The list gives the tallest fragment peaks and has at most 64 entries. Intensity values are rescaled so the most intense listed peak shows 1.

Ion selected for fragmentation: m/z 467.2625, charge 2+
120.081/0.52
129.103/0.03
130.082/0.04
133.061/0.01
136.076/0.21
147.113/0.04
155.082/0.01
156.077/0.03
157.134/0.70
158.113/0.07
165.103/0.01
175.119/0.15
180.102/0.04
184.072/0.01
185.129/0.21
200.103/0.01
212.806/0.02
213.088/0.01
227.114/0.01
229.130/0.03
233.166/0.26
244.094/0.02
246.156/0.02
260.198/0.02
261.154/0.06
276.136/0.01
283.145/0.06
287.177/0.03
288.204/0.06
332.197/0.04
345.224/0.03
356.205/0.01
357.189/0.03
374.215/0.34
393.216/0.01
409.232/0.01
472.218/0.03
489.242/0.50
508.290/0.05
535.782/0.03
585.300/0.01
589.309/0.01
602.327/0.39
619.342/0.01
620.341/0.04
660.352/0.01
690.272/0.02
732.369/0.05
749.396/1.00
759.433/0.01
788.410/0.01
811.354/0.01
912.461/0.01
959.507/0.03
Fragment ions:
175.119: y(1)
246.156: y(2)
374.215: y(3)
489.242: y(4)
602.327: y(5)
749.396: y(6)
185.129: b(2)
332.197: b(3)
229.130: y(2)-NH3
356.205: y(3)-H2O
357.189: y(3)-NH3
472.218: y(4)-NH3
585.300: y(5)-NH3
732.369: y(6)-NH3
157.134: a(2)
200.103: int QA
244.094: int DQ
120.081: immonium F
Suggested sequence: AIFIDQAR
Conf.: 0.99
Mods: none; Precursor error: +2.7 ppm; Explained intensity: 75%; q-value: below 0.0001; Observed mass: 932.510 Da

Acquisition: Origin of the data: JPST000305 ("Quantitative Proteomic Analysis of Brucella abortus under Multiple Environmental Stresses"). The sample material stems from Brucella abortus. The sample: strain: 104-M; material: cells. Enzyme used for proteolysis: trypsin. MS/MS acquired on Q Exactive.